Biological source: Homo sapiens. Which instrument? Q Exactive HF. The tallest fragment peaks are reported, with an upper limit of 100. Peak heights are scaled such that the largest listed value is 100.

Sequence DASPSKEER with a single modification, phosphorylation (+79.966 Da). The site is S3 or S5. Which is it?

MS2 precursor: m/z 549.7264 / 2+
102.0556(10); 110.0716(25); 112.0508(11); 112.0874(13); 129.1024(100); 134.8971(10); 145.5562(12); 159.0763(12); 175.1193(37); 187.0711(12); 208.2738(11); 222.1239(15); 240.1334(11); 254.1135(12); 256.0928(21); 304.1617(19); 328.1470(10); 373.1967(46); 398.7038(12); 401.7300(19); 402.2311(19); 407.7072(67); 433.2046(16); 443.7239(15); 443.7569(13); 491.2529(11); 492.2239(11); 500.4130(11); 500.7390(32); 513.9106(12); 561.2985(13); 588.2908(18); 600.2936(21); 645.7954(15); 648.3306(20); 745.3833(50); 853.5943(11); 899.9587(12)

The evidence from y6++ at 373.1967, y5 at 648.3306 and y6 at 745.3833 fits S3 and not S5. Modification site S3, peptide DAS(ph)PSKEER.

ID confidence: high, 99%
Peak annotations: 407.7072 y7-H3PO4++ | 745.3833 y6 | 373.1967 y6++ | 175.1193 y1 | 500.7390 p-H3PO4++ | 256.0928 b3-H3PO4 | 648.3306 y5 | 304.1617 y2 | 433.2046 y3 | 112.0874 imm. R-NH3 | 561.2985 y4 | 187.0711 b2 | 159.0763 a2 | 102.0556 imm. E